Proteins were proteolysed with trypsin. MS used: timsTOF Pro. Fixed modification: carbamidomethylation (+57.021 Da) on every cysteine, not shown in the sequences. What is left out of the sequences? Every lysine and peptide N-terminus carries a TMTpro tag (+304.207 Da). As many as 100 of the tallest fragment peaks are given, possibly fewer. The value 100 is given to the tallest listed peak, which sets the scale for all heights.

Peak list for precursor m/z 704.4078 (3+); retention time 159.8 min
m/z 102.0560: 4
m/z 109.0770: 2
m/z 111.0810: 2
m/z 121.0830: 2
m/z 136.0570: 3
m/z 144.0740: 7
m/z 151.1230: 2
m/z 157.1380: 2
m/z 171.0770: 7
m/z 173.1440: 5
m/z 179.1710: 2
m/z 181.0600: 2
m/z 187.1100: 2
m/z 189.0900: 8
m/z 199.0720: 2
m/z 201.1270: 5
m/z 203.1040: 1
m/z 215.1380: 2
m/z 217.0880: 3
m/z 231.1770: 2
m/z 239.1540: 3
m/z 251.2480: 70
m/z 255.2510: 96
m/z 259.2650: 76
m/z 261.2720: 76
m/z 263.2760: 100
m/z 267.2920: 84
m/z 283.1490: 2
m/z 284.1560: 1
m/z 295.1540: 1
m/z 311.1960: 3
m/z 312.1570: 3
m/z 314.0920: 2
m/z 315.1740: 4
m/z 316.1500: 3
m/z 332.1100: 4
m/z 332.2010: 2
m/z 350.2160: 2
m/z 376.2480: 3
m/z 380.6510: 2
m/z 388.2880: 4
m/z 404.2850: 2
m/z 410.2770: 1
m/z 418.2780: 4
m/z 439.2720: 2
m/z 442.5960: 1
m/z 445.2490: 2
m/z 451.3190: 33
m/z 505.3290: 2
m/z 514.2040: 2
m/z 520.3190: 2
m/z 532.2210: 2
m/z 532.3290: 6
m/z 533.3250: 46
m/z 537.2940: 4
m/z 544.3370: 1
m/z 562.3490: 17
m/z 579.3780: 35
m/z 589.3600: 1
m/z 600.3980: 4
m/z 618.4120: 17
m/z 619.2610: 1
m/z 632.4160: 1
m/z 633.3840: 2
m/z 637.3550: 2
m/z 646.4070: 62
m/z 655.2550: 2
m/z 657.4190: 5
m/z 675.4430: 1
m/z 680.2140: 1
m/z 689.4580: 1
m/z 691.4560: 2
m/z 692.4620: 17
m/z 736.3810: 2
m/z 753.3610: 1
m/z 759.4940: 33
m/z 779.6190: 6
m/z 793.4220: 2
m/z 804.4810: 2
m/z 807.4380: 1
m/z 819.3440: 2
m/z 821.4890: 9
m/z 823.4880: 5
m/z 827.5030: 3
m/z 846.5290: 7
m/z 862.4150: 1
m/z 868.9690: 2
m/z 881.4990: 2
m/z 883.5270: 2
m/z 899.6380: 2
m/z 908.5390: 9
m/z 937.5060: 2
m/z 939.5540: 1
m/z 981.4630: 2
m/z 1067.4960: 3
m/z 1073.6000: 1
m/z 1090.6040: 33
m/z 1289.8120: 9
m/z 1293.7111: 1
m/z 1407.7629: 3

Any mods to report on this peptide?
No, none to report.

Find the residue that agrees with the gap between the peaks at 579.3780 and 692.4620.
Observed 113.0840, residue mass 113.0841, matched to leucine or isoleucine (L/I).

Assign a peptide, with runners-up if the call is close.
LDIISEDISELQK, 99%

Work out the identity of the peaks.
mz,ion
451.3190,y(1)
579.3780,y(2)
692.4620,y(3)
908.5390,y(5)
533.3250,b(2)
646.4070,b(3)
759.4940,b(4)
846.5290,b(5)
1090.6040,b(7)
562.3490,y(2)-NH3
675.4430,y(3)-NH3
804.4810,y(4)-NH3
505.3290,a(2)
618.4120,a(3)
316.1500,int. DIS
332.1100,int. SED
102.0560,E immonium

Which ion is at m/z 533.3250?
What appears at m/z 533.3250 is b(2), namely the first 2 residues (LD), charge 1+.

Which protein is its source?
Nuclear pore complex protein Nup54 (Nup54, A0A9J7F048), residues 407 to 419; it is shared, with other genes numbering 1.

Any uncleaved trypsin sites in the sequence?
No missed cleavages.

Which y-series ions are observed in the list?
y1, y2, y3 and y5.